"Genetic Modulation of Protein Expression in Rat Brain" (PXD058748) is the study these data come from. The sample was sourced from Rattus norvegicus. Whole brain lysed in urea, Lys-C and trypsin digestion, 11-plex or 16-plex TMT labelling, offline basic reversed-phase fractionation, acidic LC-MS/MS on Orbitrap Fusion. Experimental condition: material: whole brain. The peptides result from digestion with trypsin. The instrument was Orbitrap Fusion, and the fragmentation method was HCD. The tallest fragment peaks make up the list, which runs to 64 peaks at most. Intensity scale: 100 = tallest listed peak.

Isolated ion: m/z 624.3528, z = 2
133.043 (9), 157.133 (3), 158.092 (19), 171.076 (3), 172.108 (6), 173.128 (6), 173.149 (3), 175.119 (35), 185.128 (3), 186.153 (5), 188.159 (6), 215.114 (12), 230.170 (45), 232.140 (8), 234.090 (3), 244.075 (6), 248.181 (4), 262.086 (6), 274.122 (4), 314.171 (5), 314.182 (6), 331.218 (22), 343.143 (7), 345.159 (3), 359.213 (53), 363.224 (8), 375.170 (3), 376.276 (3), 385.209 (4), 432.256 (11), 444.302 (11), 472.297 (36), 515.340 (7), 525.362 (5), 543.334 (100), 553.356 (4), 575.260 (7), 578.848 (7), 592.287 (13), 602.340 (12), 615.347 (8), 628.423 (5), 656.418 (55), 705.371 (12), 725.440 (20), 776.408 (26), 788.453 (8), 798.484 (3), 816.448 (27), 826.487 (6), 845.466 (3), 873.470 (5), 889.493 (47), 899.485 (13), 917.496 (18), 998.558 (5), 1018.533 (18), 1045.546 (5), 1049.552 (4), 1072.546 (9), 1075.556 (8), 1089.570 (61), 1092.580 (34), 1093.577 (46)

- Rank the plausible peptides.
  (tmt)-ELAIC(cam)TVGR
Confidence in the match: confident

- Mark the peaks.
  133.043  immonium C(cam)
157.133  internal-LA-28
158.092  y1-17
175.119  y1
185.128  internal-LA
215.114  y2-17
230.170  tag ion
232.140  y2
234.090  internal-C(cam)T-28
244.075  internal-C(cam)T-18
262.086  internal-C(cam)T
274.122  internal-IC(cam)
314.182  y3-17
331.218  a1
345.159  internal-AIC(cam)
359.213  b1
375.170  internal-IC(cam)T
432.256  y4
444.302  a2
472.297  b2
515.340  a3
543.334  b3
575.260  y5-17
592.287  y5
615.347  prec-18^2+
628.423  a4
656.418  b4
705.371  y6
776.408  y7
788.453  a5
816.448  b5
889.493  y8
899.485  b6-18
917.496  b6
998.558  b7-18

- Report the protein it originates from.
  Serine/threonine-protein kinase mTOR (Mtor, P42346), residues 709 to 717.

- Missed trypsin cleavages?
  None were missed.

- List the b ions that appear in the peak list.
  b1, b2, b3, b4, b5 and b6.

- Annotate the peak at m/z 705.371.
  Assignment for m/z 705.371: y6, i.e. the last 6 residues (ICTVGR), charge 1+.